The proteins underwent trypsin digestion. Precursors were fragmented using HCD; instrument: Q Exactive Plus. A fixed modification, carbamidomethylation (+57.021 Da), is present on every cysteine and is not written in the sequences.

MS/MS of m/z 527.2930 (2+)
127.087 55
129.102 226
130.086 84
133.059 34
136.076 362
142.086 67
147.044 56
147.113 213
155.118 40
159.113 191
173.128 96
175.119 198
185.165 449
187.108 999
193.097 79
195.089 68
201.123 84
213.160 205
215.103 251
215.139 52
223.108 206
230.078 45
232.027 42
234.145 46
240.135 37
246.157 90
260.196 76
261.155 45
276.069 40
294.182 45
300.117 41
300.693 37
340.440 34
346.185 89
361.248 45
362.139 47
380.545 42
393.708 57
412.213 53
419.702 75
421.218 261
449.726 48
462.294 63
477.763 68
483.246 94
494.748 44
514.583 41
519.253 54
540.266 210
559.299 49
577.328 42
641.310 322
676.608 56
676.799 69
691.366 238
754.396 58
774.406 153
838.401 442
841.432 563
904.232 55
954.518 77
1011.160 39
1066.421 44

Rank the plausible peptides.
VLSLTGHGNR
Confidence in the match: near certain

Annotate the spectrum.
m/z 175.119: y1
m/z 185.165: a2
m/z 213.160: b2
m/z 346.185: y3
m/z 412.213: y8-H2O^2+
m/z 421.218: y8^2+
m/z 477.763: y9^2+
m/z 483.246: y4
m/z 540.266: y5
m/z 641.310: y6
m/z 754.396: y7
m/z 841.432: y8
m/z 954.518: y9

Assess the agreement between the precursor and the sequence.
The error is -1.2 ppm, given a calculated m/z of 527.2936.

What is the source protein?
Guanine nucleotide-binding protein subunit beta (gpbA, P36408), residues 312 to 321.

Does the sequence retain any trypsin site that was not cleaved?
It has none.